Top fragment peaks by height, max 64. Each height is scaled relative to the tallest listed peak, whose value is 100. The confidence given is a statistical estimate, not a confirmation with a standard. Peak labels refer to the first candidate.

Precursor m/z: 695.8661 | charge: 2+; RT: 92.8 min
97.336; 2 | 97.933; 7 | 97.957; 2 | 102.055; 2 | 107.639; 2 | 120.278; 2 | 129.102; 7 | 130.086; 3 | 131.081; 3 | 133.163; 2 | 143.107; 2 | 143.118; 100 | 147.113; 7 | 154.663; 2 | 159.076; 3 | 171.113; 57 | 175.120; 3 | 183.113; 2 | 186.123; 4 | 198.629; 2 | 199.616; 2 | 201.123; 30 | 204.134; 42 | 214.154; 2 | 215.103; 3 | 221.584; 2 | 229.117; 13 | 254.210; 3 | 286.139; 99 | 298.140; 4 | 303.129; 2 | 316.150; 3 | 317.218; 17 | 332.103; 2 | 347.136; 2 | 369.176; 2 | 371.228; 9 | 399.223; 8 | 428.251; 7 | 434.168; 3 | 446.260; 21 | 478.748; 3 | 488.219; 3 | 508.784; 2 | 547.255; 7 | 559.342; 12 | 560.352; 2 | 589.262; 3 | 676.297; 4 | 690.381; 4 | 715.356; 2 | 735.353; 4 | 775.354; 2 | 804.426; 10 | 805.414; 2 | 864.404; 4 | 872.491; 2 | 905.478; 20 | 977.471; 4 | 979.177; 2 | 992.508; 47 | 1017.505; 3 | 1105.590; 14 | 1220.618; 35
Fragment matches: 147.113 = y1 +K; 204.134 = y2 +G; 317.218 = y3 +I; 446.260 = y4 +E; 559.342 = y5 +I; 690.381 = y6 +M; 804.426 = y7 +N; 905.478 = y8 +T; 992.508 = y9 +S; 1105.590 = y10 +L; 1220.618 = y11 +D; 171.113 = b2 +AV; 286.139 = b3 +D; 399.223 = b4 +L; 129.102 = y1-H2O; 130.086 = y1-NH3; 186.123 = y2-H2O; 428.251 = y4-H2O; 143.118 = a2; 371.228 = a4; 183.113 = int. LS-H2O; 201.123 = int. LS; 215.103 = int. VD; 229.117 = int. DL; 298.140 = int. DLS-H2O; 303.129 = int. STN; 316.150 = int. DLS; 347.136 = int. TNM; 434.168 = int. STNM; 488.219 = int. NMIE; 102.055 = imm(E)
Suggested sequence: AVDLSTNMIEIGK - high, 99%
Modifications: none
Calculated mass: 1389.7174 Da
Precursor error: +0.2 ppm
Matched intensity: 87%
Bond coverage: 11 of 12
Organism: Nematostella vectensis
Observed mass: 1389.718 Da

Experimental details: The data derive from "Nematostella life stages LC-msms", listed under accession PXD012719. Sample organism: Nematostella vectensis. Proteolysis: trypsin. Instrument: Q Exactive (fragmentation by HCD).